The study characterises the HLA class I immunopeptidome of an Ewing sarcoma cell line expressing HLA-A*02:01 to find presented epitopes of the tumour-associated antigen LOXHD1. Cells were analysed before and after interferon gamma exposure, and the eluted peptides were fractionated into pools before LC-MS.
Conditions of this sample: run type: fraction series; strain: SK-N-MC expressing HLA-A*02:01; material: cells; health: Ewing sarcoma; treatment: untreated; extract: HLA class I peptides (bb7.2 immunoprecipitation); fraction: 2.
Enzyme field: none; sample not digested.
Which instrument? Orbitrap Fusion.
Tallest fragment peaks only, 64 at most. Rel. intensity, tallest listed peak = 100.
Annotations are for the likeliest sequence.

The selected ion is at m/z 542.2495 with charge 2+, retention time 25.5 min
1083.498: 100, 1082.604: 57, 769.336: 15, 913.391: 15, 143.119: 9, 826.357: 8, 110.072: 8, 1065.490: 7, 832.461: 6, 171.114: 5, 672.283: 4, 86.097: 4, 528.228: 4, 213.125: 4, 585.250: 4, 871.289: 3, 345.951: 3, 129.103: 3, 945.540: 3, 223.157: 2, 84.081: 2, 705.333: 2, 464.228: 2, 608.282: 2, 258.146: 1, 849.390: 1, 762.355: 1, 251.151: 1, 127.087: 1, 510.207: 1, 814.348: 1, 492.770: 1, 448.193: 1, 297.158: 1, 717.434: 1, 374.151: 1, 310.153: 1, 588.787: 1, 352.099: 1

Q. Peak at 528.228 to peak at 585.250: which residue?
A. The observed gap, 57.022, agrees with the residue mass of glycine (G), 57.021.

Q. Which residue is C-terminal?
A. Alanine, i.e. A.

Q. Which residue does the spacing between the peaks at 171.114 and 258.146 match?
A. The gap comes to 87.032. The residue that fits is serine (S), residue mass 87.032.

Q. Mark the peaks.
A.
1083.498: parent
769.336: y8
913.391: y10
143.119: a2
826.357: y9
110.072: imm. H
171.114: b2
672.283: y7
86.097: imm. L/I
528.228: y5
585.250: y6
705.333: y8-CH4SO
464.228: y5-CH4SO
608.282: y7-CH4SO
258.146: b3
849.390: y10-CH4SO
762.355: y9-CH4SO
448.193: y10-H2O^2
297.158: b4-H2O
374.151: y3
310.153: y3-CH4SO

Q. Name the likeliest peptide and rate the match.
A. GLSGPSGPGHM[+15.9949]A
Confidence: high, 99%